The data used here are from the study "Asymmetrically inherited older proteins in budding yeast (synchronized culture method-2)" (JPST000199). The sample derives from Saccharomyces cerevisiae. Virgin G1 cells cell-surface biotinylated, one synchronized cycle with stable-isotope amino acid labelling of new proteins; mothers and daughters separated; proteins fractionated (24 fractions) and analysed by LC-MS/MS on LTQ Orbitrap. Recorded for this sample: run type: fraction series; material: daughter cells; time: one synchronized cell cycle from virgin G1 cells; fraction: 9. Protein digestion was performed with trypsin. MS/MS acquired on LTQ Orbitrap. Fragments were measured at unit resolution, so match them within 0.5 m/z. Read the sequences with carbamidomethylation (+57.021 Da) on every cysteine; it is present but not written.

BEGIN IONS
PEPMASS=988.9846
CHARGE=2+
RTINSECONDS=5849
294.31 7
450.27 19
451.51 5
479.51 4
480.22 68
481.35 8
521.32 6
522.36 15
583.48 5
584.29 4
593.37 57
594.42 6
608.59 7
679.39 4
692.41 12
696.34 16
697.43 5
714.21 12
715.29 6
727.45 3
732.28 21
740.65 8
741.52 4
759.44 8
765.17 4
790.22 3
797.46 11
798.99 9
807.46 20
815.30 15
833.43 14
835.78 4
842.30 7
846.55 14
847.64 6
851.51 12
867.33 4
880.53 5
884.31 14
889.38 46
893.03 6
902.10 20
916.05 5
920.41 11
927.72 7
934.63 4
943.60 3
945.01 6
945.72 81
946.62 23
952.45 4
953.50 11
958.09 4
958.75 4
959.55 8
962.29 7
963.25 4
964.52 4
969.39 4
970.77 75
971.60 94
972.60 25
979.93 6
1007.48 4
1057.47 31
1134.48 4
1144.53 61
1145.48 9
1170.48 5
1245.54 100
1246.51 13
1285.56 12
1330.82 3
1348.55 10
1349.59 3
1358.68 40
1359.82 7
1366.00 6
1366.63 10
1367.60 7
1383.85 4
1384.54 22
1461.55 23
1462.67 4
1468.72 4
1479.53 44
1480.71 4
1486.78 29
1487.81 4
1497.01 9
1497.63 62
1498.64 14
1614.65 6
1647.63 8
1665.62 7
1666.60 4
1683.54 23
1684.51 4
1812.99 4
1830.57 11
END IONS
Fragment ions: 1245.54 = y10; 945.72 = y16^2; 480.22 = y3; 1497.63 = b14; 1144.53 = y9; 593.37 = y4; 1358.68 = y11; 1057.47 = y8; 1486.78 = y12; 1384.54 = b13; 732.28 = b7; 807.46 = y6; 902.10 = y15^2; 815.30 = b8-H2O; 1498.64 = b14 isotope; 833.43 = b8; 1246.51 = y10 isotope; 1285.56 = b12; 692.41 = y5; 714.21 = b7-H2O; 851.51 = y14^2; 953.50 = y7-NH3; 920.41 = b9; 1366.63 = b13-H2O; 798.99 = y13-H2O^2; 1145.48 = y9 isotope; 481.35 = y3 isotope; 1359.82 = y11 isotope; 594.42 = y4 isotope; 979.93 = precursor-H2O^2; 1170.48 = b11; 1007.48 = b10; 952.45 = y7-H2O; 1487.81 = y12 isotope; 1468.72 = y12-H2O
Peptide matches:
  SSTSQQITSSYDVIWFK - almost certain, 99%
Cleavages seen: 13 of 16 | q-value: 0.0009 | Protein: Ubiquitin carboxyl-terminal hydrolase YUH1 (YUH1, P35127) | Residues whose order the peaks leave open: S4-Q5, W15-K17